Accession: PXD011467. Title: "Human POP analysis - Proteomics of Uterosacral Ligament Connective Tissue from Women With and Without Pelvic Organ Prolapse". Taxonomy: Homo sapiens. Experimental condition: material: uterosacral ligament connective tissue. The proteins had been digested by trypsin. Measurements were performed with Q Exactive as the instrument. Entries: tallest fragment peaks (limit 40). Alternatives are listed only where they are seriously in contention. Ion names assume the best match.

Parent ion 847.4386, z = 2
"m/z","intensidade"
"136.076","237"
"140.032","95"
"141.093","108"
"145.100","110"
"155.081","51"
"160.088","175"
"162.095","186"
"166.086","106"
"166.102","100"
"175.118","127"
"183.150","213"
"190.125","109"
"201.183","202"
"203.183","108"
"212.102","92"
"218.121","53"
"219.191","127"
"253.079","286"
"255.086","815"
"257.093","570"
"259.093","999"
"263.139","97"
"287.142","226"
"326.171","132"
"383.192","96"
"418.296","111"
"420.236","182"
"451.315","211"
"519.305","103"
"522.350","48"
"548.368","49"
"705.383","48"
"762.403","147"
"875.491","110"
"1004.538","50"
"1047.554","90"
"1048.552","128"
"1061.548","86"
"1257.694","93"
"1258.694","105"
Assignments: y(1)+ (166.086) | b(1)+ (420.236) | b(2)+ (519.305) | b(3)+ (705.383) | b(4)+ (762.403) | b(5)+ (875.491) | b(6)+ (1004.538) | b(7)+ (1061.548)
Proposed peptide: [iTRAQ8plex]-DVWGIEGPIDAAF, 0.90
Mods: an iTRAQ 8-plex tag on the N-terminus
Chemical formula: C72[13C]7H116N17[15N]O23
Backbone bonds with an ion: 8 of 12
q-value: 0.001
Source protein: Vitronectin (VTN, P04004)
Species: Homo sapiens
Order taken from the database: P8-A12